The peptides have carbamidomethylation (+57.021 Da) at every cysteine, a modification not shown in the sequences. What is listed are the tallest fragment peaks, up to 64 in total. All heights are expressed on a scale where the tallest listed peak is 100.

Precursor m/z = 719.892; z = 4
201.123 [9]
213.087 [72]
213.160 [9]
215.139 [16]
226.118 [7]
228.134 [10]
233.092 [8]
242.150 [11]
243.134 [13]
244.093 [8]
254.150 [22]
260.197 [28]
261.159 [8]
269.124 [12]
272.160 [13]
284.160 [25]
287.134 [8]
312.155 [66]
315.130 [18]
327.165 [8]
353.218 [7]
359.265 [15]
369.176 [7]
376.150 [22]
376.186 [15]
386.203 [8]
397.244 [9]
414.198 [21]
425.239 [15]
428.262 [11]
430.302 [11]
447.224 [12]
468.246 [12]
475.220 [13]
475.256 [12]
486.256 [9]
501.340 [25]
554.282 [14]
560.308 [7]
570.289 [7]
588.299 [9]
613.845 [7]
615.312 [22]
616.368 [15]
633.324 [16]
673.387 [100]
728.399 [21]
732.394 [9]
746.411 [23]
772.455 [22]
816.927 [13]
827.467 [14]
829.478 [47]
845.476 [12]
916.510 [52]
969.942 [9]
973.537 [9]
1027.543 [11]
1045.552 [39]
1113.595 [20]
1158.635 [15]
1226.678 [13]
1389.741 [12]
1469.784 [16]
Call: IGTVDFLVQGTIYPDVIESGVGDAAVIK
Confidence in the match: 99%
Other contenders: none
Modified residues: none; Molecular formula: C131H210N30O42; Calculated monoisotopic mass: 2875.5219 Da; Bond coverage: 19 of 27; Neutral mass: 2875.539 Da; Residues whose order the peaks leave open: I1-T3, V4-D5, G10-I12, P14-V16, I27-K28
Labelled peaks:
201.12	int(TV)
213.09	int(PD)
213.16	int(LV)
215.14	int(TI)
228.13	int(VQ)
242.15	int(AAV)
243.13	int(IE)
244.09	int(GDA)
254.15	b3-H2O
260.20	y2
261.16	int(FL)
269.12	int(QGT-H2O)
272.16	b3
287.13	int(QGT)
312.16	int(PDV)
315.13	int(GDAA)
353.22	b4-H2O
359.27	y3
376.15	int(YPD)
376.19	int(DFL)
386.20	int(VQGT)
425.24	int(PDVI)
430.30	y4
468.25	b5-H2O
475.22	int(YPDV)
475.26	int(VDFL)
486.26	b5
501.34	y5
554.28	int(PDVIE)
615.31	b6-H2O
616.37	y6
633.32	b6
673.39	y7
728.40	b7-H2O
746.41	b7
772.46	y8
816.93	y16²⁺
827.47	b8-H2O
829.48	y9
845.48	b8
916.51	y10
973.54	b9
1027.54	y11-H2O
1045.55	y11
1113.60	b11-H2O
1158.64	y12
1226.68	b12-H2O
1389.74	b13-H2O
1469.78	y15

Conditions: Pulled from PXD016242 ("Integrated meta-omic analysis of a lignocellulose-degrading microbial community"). The sample: organism: SEM1b microbial consortium (Ruminiclostridium thermocellum, Coprothermobacter proteolyticus, Methanothermobacter thermautotrophicus and others); material: cells from culture; medium: spruce cellulose medium; time: 23 h. The protease here was trypsin. Instrument: Q Exactive; fragmentation: HCD.